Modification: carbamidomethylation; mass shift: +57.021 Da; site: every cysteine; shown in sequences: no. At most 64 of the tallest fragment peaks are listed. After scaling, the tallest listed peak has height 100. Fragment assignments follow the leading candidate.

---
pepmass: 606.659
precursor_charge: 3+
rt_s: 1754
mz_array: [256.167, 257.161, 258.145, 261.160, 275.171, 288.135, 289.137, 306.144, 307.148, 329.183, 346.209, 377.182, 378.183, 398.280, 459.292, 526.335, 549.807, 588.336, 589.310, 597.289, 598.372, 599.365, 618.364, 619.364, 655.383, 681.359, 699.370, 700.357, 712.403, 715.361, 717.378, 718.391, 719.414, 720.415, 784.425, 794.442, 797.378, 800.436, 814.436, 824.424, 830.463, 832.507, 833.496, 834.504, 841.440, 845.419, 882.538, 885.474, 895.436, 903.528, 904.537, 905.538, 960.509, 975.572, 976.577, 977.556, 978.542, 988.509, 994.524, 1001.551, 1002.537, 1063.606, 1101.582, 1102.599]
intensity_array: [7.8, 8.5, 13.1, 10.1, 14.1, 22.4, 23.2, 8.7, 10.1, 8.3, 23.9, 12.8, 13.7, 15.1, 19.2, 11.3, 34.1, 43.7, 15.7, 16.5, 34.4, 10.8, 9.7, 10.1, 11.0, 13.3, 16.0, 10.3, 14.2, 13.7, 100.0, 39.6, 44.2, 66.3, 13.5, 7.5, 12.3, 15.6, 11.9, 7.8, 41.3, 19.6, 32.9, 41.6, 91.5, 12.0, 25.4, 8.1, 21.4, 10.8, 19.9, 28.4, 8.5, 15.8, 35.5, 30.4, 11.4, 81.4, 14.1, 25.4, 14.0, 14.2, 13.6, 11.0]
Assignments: 275.17 = y2+ +QK; 346.21 = y3+ +A; 459.29 = y4+ +L; 588.34 = y5+ +E; 717.38 = y6+ +E; 830.46 = y7+ +L; 398.28 = b4+; 526.34 = b5+ +Q; 655.38 = b6+ +E; 712.40 = b7+ +G; 841.44 = b8+ +E; 988.51 = b9+ +F; 257.16 = y2-H2O+; 258.15 = y2-NH3+; 329.18 = y3-NH3+; 699.37 = y6-H2O+; 700.36 = y6-NH3+; 960.51 = y8-NH3+
ID: KGVIQEGEFLEELAQK (almost certain)
PTMs: none
Formula: C81H132N20O27
Monoisotopic mass: 1816.9571 Da
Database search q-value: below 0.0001
Source protein: General secretion pathway protein E, N-terminal domain protein (MXAN_4666, Q1D3E1)
Residues: 323-338
Protein's organism: Myxococcus xanthus

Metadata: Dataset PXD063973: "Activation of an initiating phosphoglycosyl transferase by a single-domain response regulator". The biological source of the sample is Myxococcus xanthus DK 1622. Recorded for this sample: strain: DK1622 background; material: cells. The digestion used trypsin. Instrument and fragmentation method: Orbitrap Exploris 480, HCD.